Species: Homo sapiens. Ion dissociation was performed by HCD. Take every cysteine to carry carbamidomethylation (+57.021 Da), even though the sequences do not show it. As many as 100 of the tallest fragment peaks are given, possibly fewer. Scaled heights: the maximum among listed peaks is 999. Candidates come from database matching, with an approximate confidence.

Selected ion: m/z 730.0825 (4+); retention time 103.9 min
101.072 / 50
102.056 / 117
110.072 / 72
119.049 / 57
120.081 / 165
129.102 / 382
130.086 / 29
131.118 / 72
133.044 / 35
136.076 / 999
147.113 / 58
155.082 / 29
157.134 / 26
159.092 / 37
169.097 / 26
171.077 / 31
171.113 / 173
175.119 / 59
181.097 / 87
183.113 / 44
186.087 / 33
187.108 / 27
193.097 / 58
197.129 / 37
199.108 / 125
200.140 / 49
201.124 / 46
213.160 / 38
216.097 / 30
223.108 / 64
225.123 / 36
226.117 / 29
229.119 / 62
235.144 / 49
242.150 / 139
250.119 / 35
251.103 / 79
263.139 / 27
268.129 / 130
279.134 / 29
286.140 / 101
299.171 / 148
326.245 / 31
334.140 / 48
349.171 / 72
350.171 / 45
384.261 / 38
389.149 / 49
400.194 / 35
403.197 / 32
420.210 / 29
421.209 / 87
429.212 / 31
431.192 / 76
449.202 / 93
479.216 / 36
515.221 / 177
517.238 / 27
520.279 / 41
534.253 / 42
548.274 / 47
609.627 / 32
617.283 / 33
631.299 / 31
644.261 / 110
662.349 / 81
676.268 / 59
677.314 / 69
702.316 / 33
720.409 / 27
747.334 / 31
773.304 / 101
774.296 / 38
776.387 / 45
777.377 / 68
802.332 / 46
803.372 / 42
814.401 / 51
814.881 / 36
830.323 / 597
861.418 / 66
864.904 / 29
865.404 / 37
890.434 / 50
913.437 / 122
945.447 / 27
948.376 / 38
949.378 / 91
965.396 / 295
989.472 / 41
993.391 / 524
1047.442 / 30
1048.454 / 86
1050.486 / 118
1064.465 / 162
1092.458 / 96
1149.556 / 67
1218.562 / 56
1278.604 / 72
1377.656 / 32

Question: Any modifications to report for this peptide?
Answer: No, nothing to report.

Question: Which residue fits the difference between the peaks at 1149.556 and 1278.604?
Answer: Peak-to-peak difference 129.048; matches glutamate (E), residue mass 129.043.

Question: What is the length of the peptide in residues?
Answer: A total of 25 residues.

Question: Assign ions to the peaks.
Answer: 349.171: y3 | 420.210: y4 | 534.253: y5 | 662.349: y6 | 777.377: y7 | 1050.486: y9 | 1149.556: y10 | 1278.604: y11 | 1377.656: y12 | 864.904: y15^2 | 913.437: y16^2 | 400.194: b3 | 515.221: b4 | 644.261: b5 | 773.304: b6 | 830.323: b7 | 993.391: b8 | 1092.458: b9 | 517.238: y9-17^2 | 631.299: y11-17^2 | 802.332: a7 | 965.396: a8 | 1064.465: a9 | 171.113: int PT-28 | 181.097: int PT-18 | 186.087: int NA | 197.129: int VP | 199.108: int PT | 200.140: int AK | 201.124: int VE-28 | 223.108: int SY-28 | 229.119: int VE | 235.144: int YV-28 | 251.103: int SY | 263.139: int YV | 268.129: int PTS-18 | 286.140: int PTS | 350.171: int SYV | 389.149: int EVC | 429.212: int DKNA | 449.202: int EGYV | 479.216: int SYVE | 548.274: int PTSYV | 677.314: int PTSYVE | 102.056: E immonium | 133.044: C(cam) immonium | 136.076: Y immonium | 865.404: y15^2 iso1

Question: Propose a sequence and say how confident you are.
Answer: RNEDEEGYVPTSYVEVCLDKNAKDS
How sure: 99%

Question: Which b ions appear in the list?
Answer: b3, b4, b5, b6, b7, b8 and b9.

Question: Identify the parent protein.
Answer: Formin-binding protein 1 (FNBP1, Q96RU3), residues 593 to 617.

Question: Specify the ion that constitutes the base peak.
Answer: For m/z 136.076, the assignment is Y immonium: the immonium ion of tyrosine.